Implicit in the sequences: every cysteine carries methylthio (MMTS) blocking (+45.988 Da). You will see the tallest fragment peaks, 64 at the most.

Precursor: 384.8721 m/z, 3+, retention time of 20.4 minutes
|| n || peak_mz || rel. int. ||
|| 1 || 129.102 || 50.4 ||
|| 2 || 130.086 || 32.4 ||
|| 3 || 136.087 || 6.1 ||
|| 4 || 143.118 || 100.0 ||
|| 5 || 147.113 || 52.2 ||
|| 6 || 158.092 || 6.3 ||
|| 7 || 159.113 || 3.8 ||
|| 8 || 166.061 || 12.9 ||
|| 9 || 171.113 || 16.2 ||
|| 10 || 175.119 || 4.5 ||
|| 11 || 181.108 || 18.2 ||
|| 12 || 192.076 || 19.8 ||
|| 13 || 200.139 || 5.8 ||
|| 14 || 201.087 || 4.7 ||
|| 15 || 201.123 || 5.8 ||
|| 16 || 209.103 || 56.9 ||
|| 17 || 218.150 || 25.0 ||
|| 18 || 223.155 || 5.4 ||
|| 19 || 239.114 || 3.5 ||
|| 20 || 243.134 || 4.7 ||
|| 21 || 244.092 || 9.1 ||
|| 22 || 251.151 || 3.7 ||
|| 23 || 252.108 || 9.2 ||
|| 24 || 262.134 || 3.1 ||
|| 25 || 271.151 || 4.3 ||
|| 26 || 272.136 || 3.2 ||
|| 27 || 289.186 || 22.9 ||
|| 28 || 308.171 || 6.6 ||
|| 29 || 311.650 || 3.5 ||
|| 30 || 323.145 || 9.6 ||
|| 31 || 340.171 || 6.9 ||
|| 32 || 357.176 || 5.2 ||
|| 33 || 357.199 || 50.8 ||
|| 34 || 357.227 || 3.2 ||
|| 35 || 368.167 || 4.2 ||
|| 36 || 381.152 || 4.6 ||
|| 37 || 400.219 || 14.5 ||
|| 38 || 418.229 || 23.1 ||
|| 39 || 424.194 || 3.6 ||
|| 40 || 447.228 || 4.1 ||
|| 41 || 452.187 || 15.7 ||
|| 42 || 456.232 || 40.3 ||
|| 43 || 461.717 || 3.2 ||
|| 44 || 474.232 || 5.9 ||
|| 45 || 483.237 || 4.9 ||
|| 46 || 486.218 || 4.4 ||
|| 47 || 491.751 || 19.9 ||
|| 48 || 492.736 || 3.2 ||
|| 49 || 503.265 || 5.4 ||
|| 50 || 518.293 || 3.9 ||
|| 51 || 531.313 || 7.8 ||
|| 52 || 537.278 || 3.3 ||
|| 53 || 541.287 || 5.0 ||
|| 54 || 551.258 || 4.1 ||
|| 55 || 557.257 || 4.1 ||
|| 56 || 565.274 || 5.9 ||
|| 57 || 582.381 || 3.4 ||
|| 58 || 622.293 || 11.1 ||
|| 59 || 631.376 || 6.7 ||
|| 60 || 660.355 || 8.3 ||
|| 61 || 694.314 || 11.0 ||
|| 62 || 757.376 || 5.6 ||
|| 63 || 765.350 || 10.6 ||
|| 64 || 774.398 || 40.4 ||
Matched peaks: 129.102 is y1-H2O, 130.086 is y1-NH3, 143.118 is a2, 147.113 is y1, 171.113 is b2, 181.108 is int(AH-CO), 200.139 is y2-H2O, 201.087 is int(EA), 201.123 is y2-NH3, 209.103 is int(AH), 218.150 is y2, 243.134 is int(EI), 244.092 is int(NE), 252.108 is int(HN), 289.186 is y3, 308.171 is int(VAH), 311.650 is b6++, 323.145 is int(AHN), 357.176 is int(NEI), 381.152 is int(HNE), 400.219 is y4-H2O, 418.229 is y4, 447.228 is y8-H2O++, 452.187 is int(AHNE), 456.232 is y8++, 483.237 is y9-NH3++, 486.218 is int(NEIE), 491.751 is y9++, 531.313 is y5, 541.287 is y10++, 622.293 is b6, 660.355 is y6, 757.376 is y7-NH3, 774.398 is y7
Interpretation: AVAHNEIEAAK (almost certain, 99%)
Elemental formula: C49H81N15O17
Intensity explained: 75%
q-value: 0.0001
Organism: Marchantia polymorpha
Order taken from the database: none

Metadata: This one is from Marchantia polymorpha. Proteolysis was carried out with trypsin. The mass spectrometer used was Orbitrap Exploris 480, with HCD as the fragmentation method.